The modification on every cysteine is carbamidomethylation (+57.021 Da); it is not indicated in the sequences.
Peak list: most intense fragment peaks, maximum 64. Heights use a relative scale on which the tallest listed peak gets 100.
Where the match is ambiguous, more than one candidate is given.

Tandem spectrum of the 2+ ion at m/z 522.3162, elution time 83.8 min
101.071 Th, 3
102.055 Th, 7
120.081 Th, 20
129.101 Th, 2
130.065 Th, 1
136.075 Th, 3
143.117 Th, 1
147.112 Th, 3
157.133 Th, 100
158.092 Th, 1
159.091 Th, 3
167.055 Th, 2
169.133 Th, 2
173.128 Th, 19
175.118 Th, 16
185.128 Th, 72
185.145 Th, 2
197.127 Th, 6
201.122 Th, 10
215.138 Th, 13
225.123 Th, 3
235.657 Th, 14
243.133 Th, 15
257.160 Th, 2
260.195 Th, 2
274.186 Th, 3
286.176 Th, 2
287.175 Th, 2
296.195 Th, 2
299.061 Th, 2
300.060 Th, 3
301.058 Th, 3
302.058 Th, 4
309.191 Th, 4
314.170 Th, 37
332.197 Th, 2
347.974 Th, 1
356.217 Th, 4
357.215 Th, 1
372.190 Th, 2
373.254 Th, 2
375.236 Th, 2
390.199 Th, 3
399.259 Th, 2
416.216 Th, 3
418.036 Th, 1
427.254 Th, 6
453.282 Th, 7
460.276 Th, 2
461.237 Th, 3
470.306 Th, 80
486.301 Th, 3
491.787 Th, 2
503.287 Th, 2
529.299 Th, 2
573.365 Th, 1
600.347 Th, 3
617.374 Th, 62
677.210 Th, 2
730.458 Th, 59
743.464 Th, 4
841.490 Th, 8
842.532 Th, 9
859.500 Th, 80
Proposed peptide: ALELFPVVR (confidence 99%)
Elemental formula: C50H82N12O12
Monoisotopic mass: 1042.6175 Da
Precursor mass error: +0.3 ppm
Intensity explained: 86%
Bonds covered: 7 of 8
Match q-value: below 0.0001
Protein match: Elongation factor G, mitochondrial (Mp_1g01140, A0AAF6AK77)
Position in protein: 9-17
Taxon: Marchantia polymorpha
Stretches of unproven order: A1-L2
Fragment annotation: immonium E 102.055 | immonium F 120.081 | a2 157.133 | y1-NH3 158.092 | int(PV-CO) 169.133 | y1 175.118 | b2 185.128 | int(PV) 197.127 | int(LE-CO) 215.138 | int(LE-H2O) 225.123 | y4(2+) 235.657 | int(LE) 243.133 | y2-NH3 257.160 | y2 274.186 | a3 286.176 | int(PVV) 296.195 | y5(2+) 309.191 | b3 314.170 | int(LEL) 356.217 | y6-NH3(2+) 357.215 | int(ELF-H2O) 372.190 | y3 373.254 | int(ELF) 390.199 | a4 399.259 | b4 427.254 | y4-NH3 453.282 | y4 470.306 | int(LELF) 503.287 | y5-NH3 600.347 | y5 617.374 | y6 730.458 | y7-H2O 841.490 | y7 859.500

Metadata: Material from Marchantia polymorpha was analysed. Digestion protease: trypsin. Mass spectrometer: Q Exactive Plus. Fragmentation method: HCD.